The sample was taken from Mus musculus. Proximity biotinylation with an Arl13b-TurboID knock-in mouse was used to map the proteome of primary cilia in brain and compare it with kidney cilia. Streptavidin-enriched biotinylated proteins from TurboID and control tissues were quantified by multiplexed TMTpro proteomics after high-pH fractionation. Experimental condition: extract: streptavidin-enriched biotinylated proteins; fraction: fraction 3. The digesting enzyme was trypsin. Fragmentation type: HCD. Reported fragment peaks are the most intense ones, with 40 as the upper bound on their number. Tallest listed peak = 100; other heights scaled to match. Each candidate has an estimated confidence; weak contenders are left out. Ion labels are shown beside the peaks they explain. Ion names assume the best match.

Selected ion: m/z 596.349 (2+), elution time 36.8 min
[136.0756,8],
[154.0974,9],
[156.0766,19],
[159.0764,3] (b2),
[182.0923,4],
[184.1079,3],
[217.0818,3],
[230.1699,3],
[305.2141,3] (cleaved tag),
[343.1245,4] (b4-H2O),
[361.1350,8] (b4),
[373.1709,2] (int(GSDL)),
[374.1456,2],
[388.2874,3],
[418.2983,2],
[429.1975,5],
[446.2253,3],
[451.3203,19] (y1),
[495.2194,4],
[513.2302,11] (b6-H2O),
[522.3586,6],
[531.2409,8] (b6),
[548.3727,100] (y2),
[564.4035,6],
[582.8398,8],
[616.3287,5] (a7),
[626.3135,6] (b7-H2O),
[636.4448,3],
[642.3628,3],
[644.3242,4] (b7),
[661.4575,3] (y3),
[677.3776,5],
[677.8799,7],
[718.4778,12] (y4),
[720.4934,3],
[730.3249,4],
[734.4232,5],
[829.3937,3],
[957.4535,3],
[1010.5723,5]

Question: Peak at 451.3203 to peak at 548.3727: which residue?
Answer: For a gap of 97.0524, the match is proline (P), with residue mass 97.0528.

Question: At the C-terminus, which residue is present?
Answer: K, that is, lysine.

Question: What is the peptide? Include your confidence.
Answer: TGSDLGIPK(tmtpro)
Match confidence: very high, 99%

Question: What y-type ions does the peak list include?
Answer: y1, y2, y3 and y4.

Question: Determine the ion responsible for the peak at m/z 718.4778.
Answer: m/z 718.4778 is labelled y4, which refers to the last 4 residues (GIPK), charge 1+.

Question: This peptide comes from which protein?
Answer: Reticulon-3 (Rtn3, Q9ES97), residues 732 to 740.

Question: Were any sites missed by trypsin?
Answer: None were missed.